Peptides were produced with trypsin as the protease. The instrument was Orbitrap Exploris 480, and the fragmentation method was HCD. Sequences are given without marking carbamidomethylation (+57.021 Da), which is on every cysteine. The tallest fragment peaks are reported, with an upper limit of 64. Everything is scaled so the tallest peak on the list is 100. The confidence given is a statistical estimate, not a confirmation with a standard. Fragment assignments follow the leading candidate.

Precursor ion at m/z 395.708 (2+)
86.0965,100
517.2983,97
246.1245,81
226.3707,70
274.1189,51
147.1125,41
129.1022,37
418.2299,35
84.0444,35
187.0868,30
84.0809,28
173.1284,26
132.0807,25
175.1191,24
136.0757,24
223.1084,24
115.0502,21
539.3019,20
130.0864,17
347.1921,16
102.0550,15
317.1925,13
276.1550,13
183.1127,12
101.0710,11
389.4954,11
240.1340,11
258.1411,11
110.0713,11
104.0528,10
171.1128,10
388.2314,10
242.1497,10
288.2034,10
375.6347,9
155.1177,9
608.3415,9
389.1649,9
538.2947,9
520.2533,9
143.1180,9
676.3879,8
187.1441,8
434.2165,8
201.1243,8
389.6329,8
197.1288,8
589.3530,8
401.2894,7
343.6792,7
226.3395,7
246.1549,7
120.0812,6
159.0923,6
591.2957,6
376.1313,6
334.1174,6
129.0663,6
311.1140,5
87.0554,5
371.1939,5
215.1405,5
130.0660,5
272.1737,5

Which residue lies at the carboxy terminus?
Lysine (K)

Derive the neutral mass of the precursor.
789.401 Da, the result of (m/z minus 1.00728) times 2.

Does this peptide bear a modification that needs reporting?
Nope.

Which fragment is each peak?
mz,ion
147.1125,y1
276.1550,y2
347.1921,y3
418.2299,y4
517.2983,y5
274.1189,b2
129.1022,y1-H2O
130.0864,y1-NH3
343.6792,y6-NH3++
246.1245,a2
242.1497,internal-VAA
371.1939,internal-VAAE
84.0444,immonium E-H2O
84.0809,immonium K-NH3
102.0550,immonium E
159.0923,immonium W

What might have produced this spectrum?
* SWVAAEK [almost certain]

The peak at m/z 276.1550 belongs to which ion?
That peak, m/z 276.1550, is y2: the last 2 residues (EK), charge 1+.

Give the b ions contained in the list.
b2.